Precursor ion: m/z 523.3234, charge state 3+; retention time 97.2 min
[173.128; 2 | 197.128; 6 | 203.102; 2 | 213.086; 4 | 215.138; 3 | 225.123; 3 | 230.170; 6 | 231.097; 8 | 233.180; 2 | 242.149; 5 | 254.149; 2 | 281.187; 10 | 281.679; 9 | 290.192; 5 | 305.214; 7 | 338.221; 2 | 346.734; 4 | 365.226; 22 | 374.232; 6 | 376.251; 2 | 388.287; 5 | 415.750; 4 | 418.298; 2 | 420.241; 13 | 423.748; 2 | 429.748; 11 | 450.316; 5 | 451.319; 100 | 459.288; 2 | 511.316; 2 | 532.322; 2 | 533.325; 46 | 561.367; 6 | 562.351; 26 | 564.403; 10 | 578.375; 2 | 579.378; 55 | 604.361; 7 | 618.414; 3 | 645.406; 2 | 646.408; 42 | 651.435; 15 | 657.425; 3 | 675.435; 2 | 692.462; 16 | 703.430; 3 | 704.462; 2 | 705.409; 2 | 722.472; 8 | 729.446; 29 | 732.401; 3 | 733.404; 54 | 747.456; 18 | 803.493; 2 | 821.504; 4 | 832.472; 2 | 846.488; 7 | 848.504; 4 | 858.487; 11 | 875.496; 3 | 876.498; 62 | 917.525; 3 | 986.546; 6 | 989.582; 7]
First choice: [TMTpro]-DLLTELQK[TMTpro] 99%
Modifications: a TMTpro tag on the N-terminus and a TMTpro tag on K8
Elemental formula: C58[13C]14H124N12[15N]4O21
Calculated mass: 1566.9478 Da
Intensity explained: 69%
Bond coverage: 7 of 7
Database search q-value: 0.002
Observed mass: 1566.948 Da
Peak annotations: 197.13 [internal LT-H2O], 203.10 [internal TE-CO], 213.09 [internal TE-H2O], 215.14 [internal LT], 231.10 [internal TE], 242.15 [internal LQ], 281.68 [y2-NH3(2+)], 290.19 [y2(2+)], 305.21 [intact tag], 338.22 [y3-NH3(2+)], 346.73 [y3(2+)], 420.24 [b1], 451.32 [y1], 533.33 [b2], 561.37 [y2-H2O], 562.35 [y2-NH3], 579.38 [y2], 618.41 [a3], 646.41 [b3], 675.44 [y3-NH3], 692.46 [y3], 729.45 [b4-H2O], 747.46 [b4], 803.49 [y4-H2O], 821.50 [y4], 848.50 [a5], 858.49 [b5-H2O], 876.50 [b5], 989.58 [b6]

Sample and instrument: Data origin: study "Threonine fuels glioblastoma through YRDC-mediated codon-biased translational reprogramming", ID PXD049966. The sample was taken from Homo sapiens. Recorded for this sample: strain: GSC456; material: glioblastoma stem cells; health: glioblastoma; fraction: 04. Proteolysis: trypsin. The instrument was Orbitrap Fusion Lumos, and the fragmentation method was HCD.